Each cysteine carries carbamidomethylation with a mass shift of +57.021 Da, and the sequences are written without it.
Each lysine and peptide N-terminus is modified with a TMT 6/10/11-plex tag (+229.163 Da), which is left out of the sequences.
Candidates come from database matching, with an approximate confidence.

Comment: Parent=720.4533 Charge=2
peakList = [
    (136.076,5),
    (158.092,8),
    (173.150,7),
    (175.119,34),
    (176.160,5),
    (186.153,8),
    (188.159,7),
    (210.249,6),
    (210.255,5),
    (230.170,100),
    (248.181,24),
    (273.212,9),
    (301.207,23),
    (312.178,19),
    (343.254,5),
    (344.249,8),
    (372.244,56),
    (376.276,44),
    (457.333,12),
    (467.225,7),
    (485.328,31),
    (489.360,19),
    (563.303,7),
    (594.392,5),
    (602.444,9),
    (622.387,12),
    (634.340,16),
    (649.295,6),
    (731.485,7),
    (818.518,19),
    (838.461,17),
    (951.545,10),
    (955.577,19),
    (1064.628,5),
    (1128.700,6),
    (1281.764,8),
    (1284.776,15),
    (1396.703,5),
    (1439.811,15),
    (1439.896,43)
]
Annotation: y1 +K at 376.28; y2 +I at 489.36; y3 +I at 602.44; y4 +E at 731.49; y5 +S at 818.52; y6 +H at 955.58; b1 +A at 301.21; b2 +A at 372.24; b3 +I at 485.33; b4 +H at 622.39; b6 +SE at 838.46; b7 +I at 951.55; b8 +I at 1064.63; a1 at 273.21; a2 at 344.25; a3 at 457.33; a4 at 594.39; p at 1439.90; int IHSE at 467.23; tag ion at 230.17
ID: AAIHSEIIK (secure, 99%)
PTMs: only the fixed ones
Molecular formula: C60[13C]8H116N14[15N]2O17
Mass error: +0.5 ppm
Explained intensity: 68%
Precursor neutral mass: 1438.892 Da
Termini: one end was not made by the enzyme
Residues whose order the peaks leave open: none

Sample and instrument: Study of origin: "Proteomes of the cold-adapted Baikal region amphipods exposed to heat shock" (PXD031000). Sample details: organism: Eulimnogammarus verrucosus; material: whole body; mixed conditions: heat shock (24.6 °C, 24 h), control 6 °C before and after exposition, pooled reference. The peptides come from proteins digested with trypsin. The peptides were measured on Q Exactive. Peaks come from MaxQuant's processed lists, in which most multiply charged fragments are given as 1+.